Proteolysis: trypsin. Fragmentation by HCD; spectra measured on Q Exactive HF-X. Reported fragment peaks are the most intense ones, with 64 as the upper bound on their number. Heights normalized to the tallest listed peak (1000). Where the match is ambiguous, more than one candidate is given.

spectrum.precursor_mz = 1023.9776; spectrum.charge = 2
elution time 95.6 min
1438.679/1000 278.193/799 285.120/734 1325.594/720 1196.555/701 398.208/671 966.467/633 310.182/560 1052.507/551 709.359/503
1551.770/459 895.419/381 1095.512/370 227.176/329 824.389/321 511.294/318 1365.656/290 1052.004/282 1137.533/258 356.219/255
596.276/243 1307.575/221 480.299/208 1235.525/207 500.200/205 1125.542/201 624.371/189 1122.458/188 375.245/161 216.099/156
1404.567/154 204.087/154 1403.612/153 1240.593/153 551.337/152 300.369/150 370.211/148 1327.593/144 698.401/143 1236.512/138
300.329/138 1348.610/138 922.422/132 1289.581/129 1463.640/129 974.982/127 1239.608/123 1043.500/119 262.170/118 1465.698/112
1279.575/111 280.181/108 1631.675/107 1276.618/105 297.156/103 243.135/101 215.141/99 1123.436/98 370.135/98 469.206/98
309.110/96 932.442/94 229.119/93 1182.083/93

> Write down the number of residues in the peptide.
Residues: 18.

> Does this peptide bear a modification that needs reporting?
Yes, this peptide carries phosphorylation on S3 and a heavy SILAC label on R18.

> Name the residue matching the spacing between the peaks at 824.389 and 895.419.
Between the peaks lies a gap of 71.030, matching alanine (A), for which the residue mass is 71.037.

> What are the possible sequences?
{"TNS[Phospho]IILETEAADLGNDER[Label:13C(6)]": "95%", "T[Phospho]NSIILETEAADLGNDER[Label:13C(6)]": "5%"}

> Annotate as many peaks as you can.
[(215.141, "internal LE-28"), (216.099, "b2"), (227.176, "internal II"), (229.119, "internal DL"), (243.135, "internal LE"), (285.120, "b3-98"), (310.182, "y2"), (356.219, "internal ILE"), (398.208, "b4-98"), (511.294, "b5-98"), (596.276, "y5"), (624.371, "b6-98"), (709.359, "y6"), (824.389, "y7"), (895.419, "y8"), (966.467, "y9"), (974.982, "prec-98^2"), (1095.512, "y10"), (1196.555, "y11"), (1307.575, "y12-18"), (1325.594, "y12"), (1438.679, "y13"), (1551.770, "y14")]

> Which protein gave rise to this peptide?
Trafficking kinesin-binding protein 1 (TRAK1, Q9UPV9), residues 463 to 480.

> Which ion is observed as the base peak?
At m/z 1438.679 the ion is y13, which denotes the last 13 residues (LETEAADLGNDER), charge 1+.